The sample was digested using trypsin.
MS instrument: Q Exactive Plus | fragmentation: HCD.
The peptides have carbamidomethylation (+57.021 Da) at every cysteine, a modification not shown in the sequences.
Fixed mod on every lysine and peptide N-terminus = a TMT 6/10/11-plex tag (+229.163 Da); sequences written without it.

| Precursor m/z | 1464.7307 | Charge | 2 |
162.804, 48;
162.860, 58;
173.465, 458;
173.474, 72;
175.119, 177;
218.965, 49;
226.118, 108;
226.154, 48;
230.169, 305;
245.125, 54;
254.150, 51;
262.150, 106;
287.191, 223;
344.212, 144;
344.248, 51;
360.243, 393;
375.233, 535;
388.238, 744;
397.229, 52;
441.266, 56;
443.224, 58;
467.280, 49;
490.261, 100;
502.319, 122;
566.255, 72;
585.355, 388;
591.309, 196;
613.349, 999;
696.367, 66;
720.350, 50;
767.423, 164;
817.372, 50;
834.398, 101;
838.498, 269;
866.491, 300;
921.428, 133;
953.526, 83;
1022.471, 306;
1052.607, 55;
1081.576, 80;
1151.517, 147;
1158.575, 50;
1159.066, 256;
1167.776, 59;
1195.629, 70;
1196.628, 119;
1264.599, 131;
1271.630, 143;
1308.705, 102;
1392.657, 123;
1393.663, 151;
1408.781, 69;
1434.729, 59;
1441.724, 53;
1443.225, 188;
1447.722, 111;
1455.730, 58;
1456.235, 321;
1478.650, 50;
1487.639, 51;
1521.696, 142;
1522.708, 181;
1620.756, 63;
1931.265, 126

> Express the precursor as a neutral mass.
Subtract 1.00728 from the m/z and multiply the result by 2: 2927.447 Da.

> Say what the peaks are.
175.119,y1
226.118,internal PQ
230.169,tag ion
245.125,y2-NH3
254.150,internal PGV
262.150,y2
287.191,b1
360.243,a2
375.233,y3
388.238,b2
443.224,internal SQNL
467.280,b3-H2O
490.261,y4
585.355,a4
591.309,y5
613.349,b4
720.350,y6
767.423,b6
817.372,y7-NH3
834.398,y7
838.498,a7
866.491,b7
921.428,y8
953.526,b8
1022.471,y9
1081.576,b9
1151.517,y10
1158.575,y21^2
1195.629,b10
1264.599,y11
1308.705,b11
1392.657,y12
1393.663,y12 M+1
1455.730,parent-H2O^2
1456.235,parent-NH3^2
1521.696,y13
1522.708,y13 M+1
1620.756,y14

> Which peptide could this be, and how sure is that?
GTPQPGVSQNLVEQLETSNETDISR (confidence 0.99)

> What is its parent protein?
MICOS complex subunit mic19 (CTHT_0012250, G0S140, Chaetomium thermophilum), residues 18 to 42.

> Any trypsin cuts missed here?
Zero.